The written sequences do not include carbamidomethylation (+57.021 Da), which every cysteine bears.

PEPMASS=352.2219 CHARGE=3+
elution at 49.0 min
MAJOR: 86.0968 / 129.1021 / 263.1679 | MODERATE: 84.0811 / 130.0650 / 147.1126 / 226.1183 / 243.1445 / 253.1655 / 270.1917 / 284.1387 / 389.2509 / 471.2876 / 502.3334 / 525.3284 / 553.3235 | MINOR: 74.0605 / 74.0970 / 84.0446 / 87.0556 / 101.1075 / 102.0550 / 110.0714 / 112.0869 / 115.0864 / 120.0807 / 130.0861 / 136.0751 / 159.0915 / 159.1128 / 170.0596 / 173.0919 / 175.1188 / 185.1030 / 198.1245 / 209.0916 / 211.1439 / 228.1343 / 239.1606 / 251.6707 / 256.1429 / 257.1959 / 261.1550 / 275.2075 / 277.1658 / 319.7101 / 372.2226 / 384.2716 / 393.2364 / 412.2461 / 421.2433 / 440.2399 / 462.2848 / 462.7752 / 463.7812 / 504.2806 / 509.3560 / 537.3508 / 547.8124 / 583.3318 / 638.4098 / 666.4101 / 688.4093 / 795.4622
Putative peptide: IRPWINKK, probability 0.99
Chemical formula: C50H83N15O10
Calculated mass: 1053.6447 Da
Error: -0.8 ppm
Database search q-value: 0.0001
Observed mass: 1053.644 Da
Residues the ladder does not order: none
Fragment ions: 147.1126: y1 | 74.0605: y1^2+ | 275.2075: y2 | 389.2509: y3 | 502.3334: y4 | 251.6707: y4^2+ | 688.4093: y5 | 393.2364: y6^2+ | 471.2876: y7^2+ | 270.1917: b2 | 553.3235: b4 | 277.1658: b4^2+ | 666.4101: b5 | 129.1021: y1-18 | 130.0861: y1-17 | 257.1959: y2-18 | 372.2226: y3-17 | 462.7752: y7-17^2+ | 253.1655: b2-17 | 175.1188: b3-18^2+ | 525.3284: a4 | 638.4098: a5 | 228.1343: int(IN) | 243.1445: int(NK) | 256.1429: int(PW-28) | 284.1387: int(PW) | 440.2399: int(RPW) | 84.0811: immonium K-17 | 86.0968: immonium L/I | 87.0556: immonium N | 101.1075: immonium K | 112.0869: immonium R-17 | 159.0915: immonium W

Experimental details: Species listed for the study: Homo sapiens and Mus musculus. The digestion used trypsin. Spectra were acquired on Q Exactive.